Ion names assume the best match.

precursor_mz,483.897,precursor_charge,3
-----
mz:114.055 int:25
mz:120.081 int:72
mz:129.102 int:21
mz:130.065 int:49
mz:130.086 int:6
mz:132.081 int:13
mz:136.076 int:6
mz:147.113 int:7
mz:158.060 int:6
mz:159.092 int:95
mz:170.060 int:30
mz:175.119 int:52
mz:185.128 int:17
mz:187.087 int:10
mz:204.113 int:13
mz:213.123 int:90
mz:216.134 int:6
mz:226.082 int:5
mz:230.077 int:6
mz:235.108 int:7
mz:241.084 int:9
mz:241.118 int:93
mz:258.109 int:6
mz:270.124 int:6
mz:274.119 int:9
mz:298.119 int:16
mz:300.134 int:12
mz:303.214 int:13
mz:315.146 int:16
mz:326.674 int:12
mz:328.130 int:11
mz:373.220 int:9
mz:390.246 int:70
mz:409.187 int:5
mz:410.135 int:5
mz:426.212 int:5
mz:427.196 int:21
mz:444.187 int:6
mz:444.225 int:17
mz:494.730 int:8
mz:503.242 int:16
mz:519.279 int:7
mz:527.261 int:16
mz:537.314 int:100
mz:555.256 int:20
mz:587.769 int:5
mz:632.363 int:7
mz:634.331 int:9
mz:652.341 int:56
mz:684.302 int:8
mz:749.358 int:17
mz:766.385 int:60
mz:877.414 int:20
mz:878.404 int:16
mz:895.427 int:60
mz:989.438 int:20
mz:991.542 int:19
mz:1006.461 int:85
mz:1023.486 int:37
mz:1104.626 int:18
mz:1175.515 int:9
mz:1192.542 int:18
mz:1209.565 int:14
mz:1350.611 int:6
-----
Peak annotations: 175.119 y1 +R, 303.214 y2 +K, 390.246 y3 +S, 537.314 y4 +F, 652.341 y5 +D, 326.674 y5 2+, 766.385 y6 +N, 895.427 y7 +E, 1023.486 y8 +Q, 1209.565 y9 +W, 241.118 b2 +(+26)-VD, 427.196 b3 +W, 555.256 b4 +Q, 684.302 b5 +E, 373.220 y3-NH3, 634.331 y5-H2O, 749.358 y6-NH3, 877.414 y7-H2O, 878.404 y7-NH3, 1006.461 y8-NH3, 503.242 y8-H2O 2+, 1192.542 y9-NH3, 409.187 b3-H2O, 213.123 a2, 527.261 a4, 216.134 int SK, 230.077 int ND, 235.108 int FS, 258.109 int QE, 315.146 int WQ, 444.187 int WQE, 120.081 immonium F, 159.092 immonium W
Peptide matches:
1. (+26)-VDWQENDFSKR | probable
Modifications: an acetaldehyde adduct on the N-terminus
Cleavages seen: 9 of 10
Protein match: Acetyl-CoA carboxylase 1 (ACACA, Q13085)
Protein positions: 267-277
Species: Homo sapiens
Precursor neutral mass: 1448.669 Da

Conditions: Sample organism: Homo sapiens. Sample details: strain: HEK293T; material: cell lysate pulldown; extract: neutravidin affinity pulldown. Protein cleavage by trypsin. Measurements were performed with Orbitrap Exploris 480 as the instrument. Note that fragments of known charge are reported as if singly charged.